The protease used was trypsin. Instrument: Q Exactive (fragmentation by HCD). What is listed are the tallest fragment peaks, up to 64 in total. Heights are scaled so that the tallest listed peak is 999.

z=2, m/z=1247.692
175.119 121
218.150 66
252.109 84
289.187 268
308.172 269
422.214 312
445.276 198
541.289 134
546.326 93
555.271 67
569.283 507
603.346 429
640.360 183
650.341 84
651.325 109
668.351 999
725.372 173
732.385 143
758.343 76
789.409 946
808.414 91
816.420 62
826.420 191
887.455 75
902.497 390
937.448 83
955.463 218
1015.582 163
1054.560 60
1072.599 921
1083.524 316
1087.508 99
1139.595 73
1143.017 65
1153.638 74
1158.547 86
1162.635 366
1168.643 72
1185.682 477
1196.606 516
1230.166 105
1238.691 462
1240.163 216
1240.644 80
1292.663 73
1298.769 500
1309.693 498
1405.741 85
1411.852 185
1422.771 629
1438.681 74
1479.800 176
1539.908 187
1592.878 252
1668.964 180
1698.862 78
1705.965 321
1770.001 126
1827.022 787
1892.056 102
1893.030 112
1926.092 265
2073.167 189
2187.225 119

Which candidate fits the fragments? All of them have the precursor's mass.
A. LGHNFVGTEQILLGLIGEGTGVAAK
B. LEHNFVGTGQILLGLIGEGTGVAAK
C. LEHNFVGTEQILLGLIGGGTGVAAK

LGHNFVGTEQILLGLIGEGTGVAAK (A). b and y ions with a match: 34 for A, 23 for B and 6 for C.

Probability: 0.99
Peak labels: 218.150 y2+, 252.109 int. HN, 289.187 y3+, 308.172 b3+, 422.214 b4+, 445.276 y5+, 541.289 a5+, 546.326 y6+, 569.283 b5+, 603.346 y7+, 640.360 a6+, 650.341 b6-H2O+, 651.325 b6-NH3+, 668.351 b6+, 725.372 b7+, 732.385 y8+, 789.409 y9+, 808.414 b8-H2O+, 826.420 b8+, 902.497 y10+, 937.448 b9-H2O+, 955.463 b9+, 1015.582 y11+, 1072.599 y12+, 1083.524 b10+, 1153.638 y23-H2O++, 1162.635 y23++, 1185.682 y13+, 1196.606 b11+, 1238.691 precursor-H2O++, 1292.663 b12-NH3+, 1298.769 y14+, 1309.693 b12+, 1405.741 b13-NH3+, 1411.852 y15+, 1422.771 b13+, 1479.800 b14+, 1539.908 y16+, 1592.878 b15+, 1668.964 y17+, 1705.965 b16+, 1770.001 y18+, 1827.022 y19+, 1926.092 y20+, 2073.167 y21+